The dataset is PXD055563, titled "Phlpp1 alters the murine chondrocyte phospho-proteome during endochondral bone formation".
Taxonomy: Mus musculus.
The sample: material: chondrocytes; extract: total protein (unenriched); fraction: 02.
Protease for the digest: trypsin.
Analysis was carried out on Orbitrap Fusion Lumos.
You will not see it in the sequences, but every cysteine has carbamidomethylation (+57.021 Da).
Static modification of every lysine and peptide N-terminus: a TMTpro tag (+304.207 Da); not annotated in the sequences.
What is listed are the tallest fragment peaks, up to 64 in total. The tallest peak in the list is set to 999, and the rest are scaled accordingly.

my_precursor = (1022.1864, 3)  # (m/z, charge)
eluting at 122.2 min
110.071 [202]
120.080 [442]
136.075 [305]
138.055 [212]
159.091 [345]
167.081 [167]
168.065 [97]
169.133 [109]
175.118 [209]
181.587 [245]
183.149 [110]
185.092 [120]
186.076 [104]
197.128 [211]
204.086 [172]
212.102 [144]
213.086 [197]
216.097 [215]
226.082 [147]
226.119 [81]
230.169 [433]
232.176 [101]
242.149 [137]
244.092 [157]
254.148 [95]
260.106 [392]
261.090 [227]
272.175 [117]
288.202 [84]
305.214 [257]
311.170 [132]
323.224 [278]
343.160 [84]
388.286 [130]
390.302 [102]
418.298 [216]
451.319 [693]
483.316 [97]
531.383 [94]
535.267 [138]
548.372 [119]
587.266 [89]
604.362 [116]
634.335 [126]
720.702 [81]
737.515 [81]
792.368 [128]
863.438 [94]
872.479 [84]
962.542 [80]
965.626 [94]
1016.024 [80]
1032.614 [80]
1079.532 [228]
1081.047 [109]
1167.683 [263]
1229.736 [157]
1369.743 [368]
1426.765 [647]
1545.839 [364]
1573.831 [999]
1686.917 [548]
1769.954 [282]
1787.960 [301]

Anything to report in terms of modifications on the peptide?
No, none.

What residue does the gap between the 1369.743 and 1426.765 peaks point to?
A difference of 57.022 is observed; it matches glycine (G), residue mass 57.021.

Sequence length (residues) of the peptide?
A total of 21 residues.

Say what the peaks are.
y6 = 792.37, b1 +K = 737.52, b3 +ID = 965.63, b3^2+ = 483.32, b5 +SD = 1167.68, b7 +SD = 1369.74, b8 +G = 1426.77, b9 +F = 1573.83, b10 +L = 1686.92, b11 +T = 1787.96, b13^2+ +EN = 1016.02, y2-H2O = 260.11, y2-NH3 = 261.09, b11-H2O = 1769.95, a9 = 1545.84, immonium F = 120.08, immonium W = 159.09, intact tag = 305.21

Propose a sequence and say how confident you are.
KIDSDSDGFLTENELSQWIQM - very high, 99%